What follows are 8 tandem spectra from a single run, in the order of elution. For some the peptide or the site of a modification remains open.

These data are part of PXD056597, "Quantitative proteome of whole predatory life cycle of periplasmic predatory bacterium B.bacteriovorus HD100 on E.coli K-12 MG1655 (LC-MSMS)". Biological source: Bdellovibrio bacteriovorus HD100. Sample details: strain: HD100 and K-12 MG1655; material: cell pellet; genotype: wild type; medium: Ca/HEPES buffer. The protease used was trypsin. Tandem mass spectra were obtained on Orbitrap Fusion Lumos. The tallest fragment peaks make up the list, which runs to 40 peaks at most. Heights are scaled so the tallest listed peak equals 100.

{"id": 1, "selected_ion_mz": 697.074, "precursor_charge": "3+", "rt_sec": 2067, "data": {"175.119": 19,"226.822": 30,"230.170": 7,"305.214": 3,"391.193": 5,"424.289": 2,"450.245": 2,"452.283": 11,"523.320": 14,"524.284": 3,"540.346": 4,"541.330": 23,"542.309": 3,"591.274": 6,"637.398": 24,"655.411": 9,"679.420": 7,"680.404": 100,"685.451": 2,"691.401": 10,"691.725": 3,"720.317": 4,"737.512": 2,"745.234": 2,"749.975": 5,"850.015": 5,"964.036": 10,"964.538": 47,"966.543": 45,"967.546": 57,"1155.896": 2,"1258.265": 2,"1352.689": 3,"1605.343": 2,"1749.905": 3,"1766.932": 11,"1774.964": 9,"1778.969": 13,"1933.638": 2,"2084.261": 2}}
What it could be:
1. [TMTpro]-K[TMTpro]AK[TMTpro]EEAESER (highly likely)
Fragment assignments: 175.119 is y1; 691.401 is precursor-17^3; 591.274 is y5; 391.193 is y3; 749.975 is b5^2; 850.015 is b7^2; 720.317 is y6; 305.214 is intact tag; 1352.689 is y9; 685.451 is b4^2; 737.512 is b1

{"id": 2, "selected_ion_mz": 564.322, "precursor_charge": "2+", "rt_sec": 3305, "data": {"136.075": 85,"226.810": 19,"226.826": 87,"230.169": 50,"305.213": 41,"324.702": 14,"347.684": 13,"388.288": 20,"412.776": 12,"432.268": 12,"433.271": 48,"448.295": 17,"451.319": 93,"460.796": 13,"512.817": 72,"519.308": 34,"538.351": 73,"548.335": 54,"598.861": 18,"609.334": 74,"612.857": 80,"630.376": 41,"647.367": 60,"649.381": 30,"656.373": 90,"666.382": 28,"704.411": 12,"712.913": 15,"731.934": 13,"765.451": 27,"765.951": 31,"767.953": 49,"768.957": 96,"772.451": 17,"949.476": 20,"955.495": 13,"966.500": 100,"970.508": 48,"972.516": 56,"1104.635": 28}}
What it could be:
1. [TMTpro]-VDFVSTR (more likely than not)
Fragment assignments: 609.334 is y5; 305.213 is intact tag; 519.308 is b2; 666.382 is b3; 765.451 is b4

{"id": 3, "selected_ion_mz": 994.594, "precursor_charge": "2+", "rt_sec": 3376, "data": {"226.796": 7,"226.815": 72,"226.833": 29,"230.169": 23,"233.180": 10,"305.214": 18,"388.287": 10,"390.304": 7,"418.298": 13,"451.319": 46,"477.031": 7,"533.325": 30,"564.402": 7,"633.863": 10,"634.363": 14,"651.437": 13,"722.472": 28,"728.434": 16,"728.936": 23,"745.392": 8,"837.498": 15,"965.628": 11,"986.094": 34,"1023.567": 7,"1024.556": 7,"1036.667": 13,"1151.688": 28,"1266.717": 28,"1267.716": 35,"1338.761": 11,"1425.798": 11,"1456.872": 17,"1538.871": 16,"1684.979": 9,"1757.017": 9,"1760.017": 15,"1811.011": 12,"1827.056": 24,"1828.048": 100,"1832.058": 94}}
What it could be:
1. [TMTpro]-LDK[TMTpro]ADDASLK[TMTpro] (almost certain)
Fragment assignments: 451.319 is y1; 1267.716 is b6 iso1; 533.325 is b2; 722.472 is y4; 1266.717 is b6; 1151.688 is b5; 728.936 is y8^2 iso1; 305.214 is intact tag; 728.434 is y8^2; 837.498 is y5; 634.363 is b6^2 iso1; 418.298 is b1; 651.437 is y3; 1036.667 is b4; 965.628 is b3; 633.863 is b6^2; 1023.567 is y7; 390.304 is a1; 564.402 is y2

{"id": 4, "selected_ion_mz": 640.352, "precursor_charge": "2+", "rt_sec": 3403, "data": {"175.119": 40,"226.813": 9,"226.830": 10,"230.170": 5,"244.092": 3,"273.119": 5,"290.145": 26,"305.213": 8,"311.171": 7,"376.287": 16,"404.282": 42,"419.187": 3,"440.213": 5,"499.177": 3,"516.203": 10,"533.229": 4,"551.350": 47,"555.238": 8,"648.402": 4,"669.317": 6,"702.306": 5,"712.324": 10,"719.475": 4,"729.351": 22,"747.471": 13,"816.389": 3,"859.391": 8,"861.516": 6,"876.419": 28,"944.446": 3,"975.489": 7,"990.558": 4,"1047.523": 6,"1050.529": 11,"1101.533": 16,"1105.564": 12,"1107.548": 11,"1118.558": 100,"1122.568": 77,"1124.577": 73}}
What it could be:
1. [TMTpro]-VFPVNEDR (almost certain)
Fragment assignments: 551.350 is b2; 404.282 is b1; 175.119 is y1; 876.419 is y7; 290.145 is y2; 729.351 is y6; 376.287 is a1; 747.471 is b4; 712.324 is y6-17; 516.203 is y4-17; 305.213 is intact tag; 859.391 is y7-17; 555.238 is int(PVNED); 311.171 is int(PVN); 861.516 is b5; 273.119 is y2-17; 440.213 is int(PVNE); 648.402 is b3; 719.475 is a4; 533.229 is y4; 990.558 is b6; 419.187 is y3; 244.092 is int(NE)

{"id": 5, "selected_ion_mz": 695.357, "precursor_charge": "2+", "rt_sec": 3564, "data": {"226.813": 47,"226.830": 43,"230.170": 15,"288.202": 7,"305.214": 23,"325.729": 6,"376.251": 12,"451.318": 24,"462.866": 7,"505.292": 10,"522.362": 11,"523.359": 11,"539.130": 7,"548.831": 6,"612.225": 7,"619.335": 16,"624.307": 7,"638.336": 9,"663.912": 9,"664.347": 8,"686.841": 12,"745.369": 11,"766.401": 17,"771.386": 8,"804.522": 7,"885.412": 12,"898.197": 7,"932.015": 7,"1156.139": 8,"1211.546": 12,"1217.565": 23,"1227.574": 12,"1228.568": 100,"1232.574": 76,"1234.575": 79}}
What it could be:
1. [TMTpro]-AENFFNTSR (highly likely)
Fragment assignments: 305.214 is intact tag; 766.401 is b4; 619.335 is b3; 686.841 is precursor-17^2; 885.412 is y7; 376.251 is b1; 505.292 is b2; 624.307 is y5

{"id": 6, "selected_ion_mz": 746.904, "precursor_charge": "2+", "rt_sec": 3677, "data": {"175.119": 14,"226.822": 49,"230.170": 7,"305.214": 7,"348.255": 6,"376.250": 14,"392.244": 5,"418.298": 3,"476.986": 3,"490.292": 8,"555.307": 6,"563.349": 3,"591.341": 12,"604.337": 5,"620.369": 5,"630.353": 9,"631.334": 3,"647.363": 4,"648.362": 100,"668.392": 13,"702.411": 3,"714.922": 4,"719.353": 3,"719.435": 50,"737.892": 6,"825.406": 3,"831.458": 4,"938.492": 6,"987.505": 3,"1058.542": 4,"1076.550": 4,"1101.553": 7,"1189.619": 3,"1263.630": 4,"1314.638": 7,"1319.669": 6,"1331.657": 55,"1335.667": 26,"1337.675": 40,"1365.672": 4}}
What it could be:
1. [TMTpro]-SYLYSSALER (highly likely)
Fragment assignments: 175.119 is y1; 668.392 is b3; 305.214 is intact tag; 1101.553 is y9; 555.307 is b2; 737.892 is precursor-18^2; 938.492 is y8; 392.244 is b1; 831.458 is b4; 1058.542 is b7-18; 1076.550 is b7; 987.505 is b6-18; 825.406 is y7

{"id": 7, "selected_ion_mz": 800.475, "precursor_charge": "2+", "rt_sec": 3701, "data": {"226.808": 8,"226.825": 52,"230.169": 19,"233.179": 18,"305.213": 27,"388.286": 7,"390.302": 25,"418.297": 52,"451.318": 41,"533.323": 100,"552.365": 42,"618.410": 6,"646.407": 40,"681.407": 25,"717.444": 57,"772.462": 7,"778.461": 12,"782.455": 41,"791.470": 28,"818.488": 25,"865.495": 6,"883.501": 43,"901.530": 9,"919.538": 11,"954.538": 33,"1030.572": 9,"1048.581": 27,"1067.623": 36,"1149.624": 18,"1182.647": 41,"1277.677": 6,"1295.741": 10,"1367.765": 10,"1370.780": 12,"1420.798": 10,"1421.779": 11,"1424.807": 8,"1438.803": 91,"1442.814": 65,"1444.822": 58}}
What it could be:
1. [TMTpro]-IDLATTETK[TMTpro] (almost certain)
Fragment assignments: 533.323 is b2; 717.444 is b4; 418.297 is b1; 883.501 is y5; 552.365 is y2; 451.318 is y1; 1182.647 is y8; 782.455 is y4; 646.407 is b3; 1067.623 is y7; 954.538 is y6; 791.470 is precursor-18^2; 305.213 is intact tag; 1048.581 is b7; 818.488 is b5; 681.407 is y3; 390.302 is a1; 1149.624 is b8; 919.538 is b6; 1030.572 is b7-18; 901.530 is b6-18; 865.495 is y5-18; 618.410 is a3

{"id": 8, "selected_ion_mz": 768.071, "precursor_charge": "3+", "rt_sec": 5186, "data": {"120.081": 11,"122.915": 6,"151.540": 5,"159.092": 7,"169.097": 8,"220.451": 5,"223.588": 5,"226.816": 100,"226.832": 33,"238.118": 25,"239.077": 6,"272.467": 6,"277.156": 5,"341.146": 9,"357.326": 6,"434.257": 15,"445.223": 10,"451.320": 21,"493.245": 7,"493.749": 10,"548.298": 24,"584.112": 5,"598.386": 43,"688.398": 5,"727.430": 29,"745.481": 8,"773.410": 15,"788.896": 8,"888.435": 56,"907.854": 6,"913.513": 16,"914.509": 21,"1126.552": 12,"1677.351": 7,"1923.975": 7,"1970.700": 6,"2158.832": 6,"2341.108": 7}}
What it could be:
1. [TMTpro]-ENPQDPASFVWEFK[TMTpro] (almost certain)
Fragment assignments: 888.435 is b5; 598.386 is y2; 727.430 is y3; 548.298 is b2; 451.320 is y1; 913.513 is y4; 773.410 is b4; 434.257 is b1; 120.081 is imm. F; 341.146 is int(PQD); 169.097 is int(PA); 159.092 is imm. W